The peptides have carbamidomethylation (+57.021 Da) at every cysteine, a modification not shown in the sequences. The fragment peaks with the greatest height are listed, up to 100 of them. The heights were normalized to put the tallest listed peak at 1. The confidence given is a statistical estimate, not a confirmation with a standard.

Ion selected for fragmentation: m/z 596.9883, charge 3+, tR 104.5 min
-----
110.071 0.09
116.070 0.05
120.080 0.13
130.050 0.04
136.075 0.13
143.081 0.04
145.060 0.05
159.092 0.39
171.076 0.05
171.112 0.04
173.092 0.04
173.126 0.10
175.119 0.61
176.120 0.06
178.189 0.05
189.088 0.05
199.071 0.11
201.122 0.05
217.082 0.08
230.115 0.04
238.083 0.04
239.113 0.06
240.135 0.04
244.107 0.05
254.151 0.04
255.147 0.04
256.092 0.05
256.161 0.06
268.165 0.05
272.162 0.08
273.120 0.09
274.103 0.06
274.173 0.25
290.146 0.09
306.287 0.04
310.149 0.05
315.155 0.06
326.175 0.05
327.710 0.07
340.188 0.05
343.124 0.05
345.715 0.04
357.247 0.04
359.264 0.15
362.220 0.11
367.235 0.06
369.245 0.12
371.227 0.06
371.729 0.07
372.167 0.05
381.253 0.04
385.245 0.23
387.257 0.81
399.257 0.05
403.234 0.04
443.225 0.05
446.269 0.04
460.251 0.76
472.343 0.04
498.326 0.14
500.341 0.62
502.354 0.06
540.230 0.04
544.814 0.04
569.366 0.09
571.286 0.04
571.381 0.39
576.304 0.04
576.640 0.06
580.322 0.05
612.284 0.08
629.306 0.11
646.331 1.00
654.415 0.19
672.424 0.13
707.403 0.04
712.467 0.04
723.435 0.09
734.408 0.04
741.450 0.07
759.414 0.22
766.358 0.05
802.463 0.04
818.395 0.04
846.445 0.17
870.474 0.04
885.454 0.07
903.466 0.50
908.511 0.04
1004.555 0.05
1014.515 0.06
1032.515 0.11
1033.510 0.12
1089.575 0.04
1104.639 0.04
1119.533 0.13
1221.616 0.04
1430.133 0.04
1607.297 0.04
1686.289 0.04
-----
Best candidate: [Dimethyl]-AATIIATSEGSLWGLDR, probability 90%
PTMs: dimethylation on the N-terminus | Elemental formula: C79H129N21O26 | Monoisotopic mass: 1787.9418 Da | Mass error: +0.7 ppm | Share of listed intensity explained: 52% | Bonds covered: 15 of 16 | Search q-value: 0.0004 | Observed mass: 1787.943 Da
Matched peaks:
- int GS, 145.060
- immonium W, 159.092
- int TS-18, 171.076
- b2, 171.112
- int AT, 173.092
- y1, 175.119
- y1 13C, 176.120
- int TS, 189.088
- int SE-18, 199.071
- int SL, 201.122
- int SE, 217.082
- int WG, 244.107
- b3-18, 254.151
- int SEG-18, 256.092
- b3, 272.162
- y2-17, 273.120
- int SEG, 274.103
- y2, 290.146
- y5-17^2+, 315.155
- a4, 357.247
- b4-18, 367.235
- b4, 385.245
- int ATII, 399.257
- y3, 403.234
- y4-17, 443.225
- y4, 460.251
- b5, 498.326
- b6, 569.366
- y5-17, 629.306
- y5, 646.331
- y6, 759.414
- y7, 846.445
- y8-18, 885.454
- y8, 903.466
- y9, 1032.515
- y9 13C, 1033.510
- y10, 1119.533

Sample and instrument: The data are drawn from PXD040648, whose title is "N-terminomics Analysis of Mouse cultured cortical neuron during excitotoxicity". Species: Mus musculus. RIPA lysates, acetone precipitation, reduction/alkylation, light/heavy formaldehyde dimethylation, 1:1 mixing, trypsin digestion, polyglycerol-aldehyde negative selection of N-terminal peptides (TAILS), SDB-RPS desalting, fractionation, LC-MS/MS on LTQ-Orbitrap. Sample details: strain: C57BL/6; material: primary cortical neurons (embryonic, 7 days in vitro); medium: neurobasal medium with B27; extract: N-terminal peptide enrichment (TAILS); fraction: fraction 2. The digest was prepared with trypsin. Instrument: LTQ Orbitrap; fragmentation: HCD.